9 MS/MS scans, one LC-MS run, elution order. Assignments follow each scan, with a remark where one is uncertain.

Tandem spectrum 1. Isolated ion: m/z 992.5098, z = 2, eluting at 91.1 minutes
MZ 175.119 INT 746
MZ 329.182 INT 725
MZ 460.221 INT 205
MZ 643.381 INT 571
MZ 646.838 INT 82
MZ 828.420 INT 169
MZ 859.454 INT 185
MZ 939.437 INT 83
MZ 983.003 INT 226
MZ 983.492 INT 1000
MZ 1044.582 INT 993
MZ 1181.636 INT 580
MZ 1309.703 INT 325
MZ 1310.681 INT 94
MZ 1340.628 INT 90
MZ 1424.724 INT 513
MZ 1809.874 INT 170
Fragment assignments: y1 +R (175.119), y5 (643.381), y7 +TD (859.454), y9 +GK (1044.582), y10 +H (1181.636), y11 +Q (1309.703), y12 +D (1424.724), b3 +SLQ (329.182), b4 +M (460.221), b8 (939.437), b12 (1340.628), y11-NH3++ (646.838), precursor-H2O++ (983.003), precursor-NH3++ (983.492)
Top hit: SLQMVDQHGKTDNQLLR isolated at M+1
Estimated confidence: fair
Not ruled out: SLQMVDQHGKSENQLLR isolated at M+1 [speculative]

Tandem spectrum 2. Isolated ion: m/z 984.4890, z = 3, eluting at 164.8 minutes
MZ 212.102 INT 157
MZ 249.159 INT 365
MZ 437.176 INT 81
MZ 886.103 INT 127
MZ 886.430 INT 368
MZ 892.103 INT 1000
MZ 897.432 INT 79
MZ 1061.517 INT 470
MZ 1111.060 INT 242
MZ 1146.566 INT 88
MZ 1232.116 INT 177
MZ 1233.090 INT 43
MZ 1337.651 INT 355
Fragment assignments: y16++ (897.432), y19++ +TNL (1061.517), y20++ +V (1111.060), y21++ +A (1146.566), y23++ +GN (1232.116), y25++ +PN (1337.651), y25+++ (892.103), a2 (249.159), internal PN (212.102)
Top hit: YLPNGNAVTNLSLATSEQWTDKQSGQK isolated at M+1
Estimated confidence: tentative

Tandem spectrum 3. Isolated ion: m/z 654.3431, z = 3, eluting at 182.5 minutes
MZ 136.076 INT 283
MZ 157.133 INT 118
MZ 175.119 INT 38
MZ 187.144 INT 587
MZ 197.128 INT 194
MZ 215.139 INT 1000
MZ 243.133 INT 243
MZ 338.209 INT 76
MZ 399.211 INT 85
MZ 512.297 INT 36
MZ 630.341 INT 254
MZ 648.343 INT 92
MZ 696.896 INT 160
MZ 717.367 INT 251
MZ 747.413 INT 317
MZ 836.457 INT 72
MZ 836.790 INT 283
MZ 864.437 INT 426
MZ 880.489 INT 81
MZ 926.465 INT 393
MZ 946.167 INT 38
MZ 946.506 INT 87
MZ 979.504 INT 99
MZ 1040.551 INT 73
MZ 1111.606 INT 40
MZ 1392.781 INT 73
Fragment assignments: y1 +R (175.119), y5 (630.341), y6 +S (717.367), y7 +F (864.437), b6 (648.343), b7 +V (747.413), b9-H2O (979.504), imm(Y) (136.076)
Top hit: RGLTYGVYSVFSPMQVR isolated at M+1
Estimated confidence: good
Modified residues: none; Calculated monoisotopic mass: 1959.0037 Da; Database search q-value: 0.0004

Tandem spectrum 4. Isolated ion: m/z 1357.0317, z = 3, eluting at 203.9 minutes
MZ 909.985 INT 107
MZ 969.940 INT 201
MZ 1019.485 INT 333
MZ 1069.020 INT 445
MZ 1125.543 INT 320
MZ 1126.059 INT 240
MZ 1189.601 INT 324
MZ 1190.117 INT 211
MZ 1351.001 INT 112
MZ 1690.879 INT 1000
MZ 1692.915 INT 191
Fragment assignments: y15 (1690.879), y16++ +K (909.985), b15++ (969.940), b16++ +V (1019.485), b17++ +V (1069.020), b18++ +L (1125.543), b19++ +K (1189.601), precursor-NH3+++ (1351.001)
Top hit: YGENPNRLQHYYQFQVVLKPNPANFQELYLGSLK isolated at M+1
Estimated confidence: tentative

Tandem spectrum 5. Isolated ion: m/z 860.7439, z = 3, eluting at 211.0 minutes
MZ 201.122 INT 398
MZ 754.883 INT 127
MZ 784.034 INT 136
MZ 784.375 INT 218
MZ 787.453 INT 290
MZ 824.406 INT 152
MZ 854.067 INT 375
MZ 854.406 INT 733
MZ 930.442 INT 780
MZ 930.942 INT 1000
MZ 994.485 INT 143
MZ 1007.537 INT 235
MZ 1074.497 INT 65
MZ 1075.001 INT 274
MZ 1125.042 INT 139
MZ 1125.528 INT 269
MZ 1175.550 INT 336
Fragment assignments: y11++ (824.406), y13++ +PD (930.442), y14++ +K (994.485), y15++ +C[+57.0215] (1074.497), y16++ +T (1125.042), y17++ +T (1175.550), y17+++ (784.034), a2 (201.122), precursor-H2O+++ (854.067), precursor-NH3+++ (854.406), y17+++ isotope (784.375), y13++ isotope (930.942), y15++ isotope (1075.001)
Top hit: EVTTC[+57.0215]KPDYYRWEQWLFTR isolated at M+2
Estimated confidence: good
Modified residues: carbamidomethylation on C5; Calculated monoisotopic mass: 2577.2111 Da; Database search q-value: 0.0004

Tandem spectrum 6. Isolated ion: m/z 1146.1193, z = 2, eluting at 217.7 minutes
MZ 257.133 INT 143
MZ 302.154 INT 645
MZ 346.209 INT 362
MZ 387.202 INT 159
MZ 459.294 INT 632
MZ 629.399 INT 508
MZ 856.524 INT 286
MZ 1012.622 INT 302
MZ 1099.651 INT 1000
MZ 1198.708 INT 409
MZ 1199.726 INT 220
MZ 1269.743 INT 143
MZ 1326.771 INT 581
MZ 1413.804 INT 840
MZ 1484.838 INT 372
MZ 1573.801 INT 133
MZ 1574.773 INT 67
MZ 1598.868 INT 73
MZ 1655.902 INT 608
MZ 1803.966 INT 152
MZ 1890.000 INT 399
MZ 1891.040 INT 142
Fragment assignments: y3 +AQK (346.209), y4 +L (459.294), y6 +GI (629.399), y8 +NL (856.524), y10 +GV (1012.622), y11 +S (1099.651), y12 +V (1198.708), y13 +A (1269.743), y14 +G (1326.771), y15 +S (1413.804), y16 +A (1484.838), y17 +N (1598.868), y18 +G (1655.902), y20 +SF (1890.000), b3 +GLM (302.154)
Top hit: GLMVSFGNASGAVSGVNLGILAQK isolated at M+1
Estimated confidence: firm
Modified residues: none; Calculated monoisotopic mass: 2289.2151 Da; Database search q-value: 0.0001

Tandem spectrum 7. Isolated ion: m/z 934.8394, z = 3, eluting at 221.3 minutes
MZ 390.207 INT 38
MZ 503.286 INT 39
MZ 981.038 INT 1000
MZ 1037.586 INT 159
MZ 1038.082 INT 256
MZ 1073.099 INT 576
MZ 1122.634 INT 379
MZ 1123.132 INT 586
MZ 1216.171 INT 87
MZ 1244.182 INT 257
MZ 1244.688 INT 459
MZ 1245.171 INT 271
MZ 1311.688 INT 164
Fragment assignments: y18++ (981.038), y19++ +L (1037.586), y20++ +A (1073.099), y21++ +V (1122.634), y23++ +GW (1244.182), y19++ isotope (1038.082), y21++ isotope (1123.132), y23++ isotope (1244.688)
Top hit: NAQGWVALPSAWILGENPPRGAQVLR isolated at M+2
Estimated confidence: tentative

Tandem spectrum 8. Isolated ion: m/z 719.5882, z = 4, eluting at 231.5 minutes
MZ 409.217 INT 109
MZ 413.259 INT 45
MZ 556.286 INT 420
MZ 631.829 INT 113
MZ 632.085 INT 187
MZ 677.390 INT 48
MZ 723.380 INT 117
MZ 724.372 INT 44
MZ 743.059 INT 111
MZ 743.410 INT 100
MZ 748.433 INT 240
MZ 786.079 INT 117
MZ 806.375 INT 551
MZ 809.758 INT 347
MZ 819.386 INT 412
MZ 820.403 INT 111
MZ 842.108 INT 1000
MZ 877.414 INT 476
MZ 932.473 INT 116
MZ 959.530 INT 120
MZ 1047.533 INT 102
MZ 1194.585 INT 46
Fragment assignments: y3 +YAR (409.217), y4 +F (556.286), y6 +SY (806.375), y7 +A (877.414), y9 +GL (1047.533), y10 +F (1194.585), b7 (819.386), b8 +I (932.473)
Top hit: FKDEAEVIAMSNDTEFGLASYFYAR isolated at M+1
Estimated confidence: good
Modified residues: none; Calculated monoisotopic mass: 2873.3218 Da; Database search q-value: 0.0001

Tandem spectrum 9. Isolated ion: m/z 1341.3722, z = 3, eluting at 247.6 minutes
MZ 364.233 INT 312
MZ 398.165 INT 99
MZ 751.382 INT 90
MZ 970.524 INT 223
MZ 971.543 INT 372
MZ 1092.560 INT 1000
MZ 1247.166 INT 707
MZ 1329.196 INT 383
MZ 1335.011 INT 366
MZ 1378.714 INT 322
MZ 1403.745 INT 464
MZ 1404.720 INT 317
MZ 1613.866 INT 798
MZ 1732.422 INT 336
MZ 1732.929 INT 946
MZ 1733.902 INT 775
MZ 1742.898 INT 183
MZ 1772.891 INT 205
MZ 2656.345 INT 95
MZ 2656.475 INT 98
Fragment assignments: y7 (751.382), y10 +PLM (1092.560), y13 +PTL (1403.745), y15 +PL (1613.866), y16 +E (1742.898), y24++ (1247.166), y25 +Y (2656.345), y33++ (1732.422), y18-NH3++ (970.524), b5-H2O (398.165), precursor-H2O+++ (1335.011), y33++ isotope (1732.929)
Top hit: SEAAGAAPQLSLAVVYPGEPGVTLEPLPTLPLMPEVGHGR isolated at M+1
Estimated confidence: tentative

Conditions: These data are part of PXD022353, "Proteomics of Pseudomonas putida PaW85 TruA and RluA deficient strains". The sample originates from Pseudomonas putida KT2440. Conditions of this sample: strain: PaW85 (KT2440 isogenic); material: whole cells; genotype: rluA deletion; medium: M9 glucose + casamino acids; time: mid-log phase. Digested with trypsin. Mass spectrometer: LTQ Orbitrap XL.